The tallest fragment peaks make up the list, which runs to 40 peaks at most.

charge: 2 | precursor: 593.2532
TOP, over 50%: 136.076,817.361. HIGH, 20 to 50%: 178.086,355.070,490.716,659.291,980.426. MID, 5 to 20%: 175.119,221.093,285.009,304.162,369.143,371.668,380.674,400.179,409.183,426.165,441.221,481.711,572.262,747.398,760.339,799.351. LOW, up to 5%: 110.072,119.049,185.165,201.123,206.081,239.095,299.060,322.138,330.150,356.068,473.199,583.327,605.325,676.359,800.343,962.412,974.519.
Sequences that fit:
  [Acetyl]-YYGTSMHER (99%)
PTMs: acetylation on the N-terminus
Formula: C51H72N14O17S
Monoisotopic mass: 1184.4921 Da
Source protein: Carnosine N-methyltransferase (CARNMT1, Q8N4J0)
Protein positions: 75-83
Species: Homo sapiens
Precursor neutral mass: 1184.492 Da
Stretches of unproven order: none
Peak assignments:
- imm H, 110.072
- imm Y, 136.076
- y1, 175.119
- a1, 178.086
- b1, 206.081
- int. YG, 221.093
- y2, 304.162
- int. YGT, 322.138
- y5++, 330.150
- b2, 369.143
- y6-H2O++, 371.668
- y6++, 380.674
- y7-H2O++, 400.179
- y7++, 409.183
- b3, 426.165
- y3, 441.221
- y8-H2O++, 481.711
- y8++, 490.716
- y4, 572.262
- y5, 659.291
- y6, 760.339
- y7-H2O, 799.351
- y7-NH3, 800.343
- y7, 817.361
- y8-H2O, 962.412
- y8, 980.426

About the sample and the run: The sample comes from Homo sapiens. Digested with trypsin. These are HCD spectra.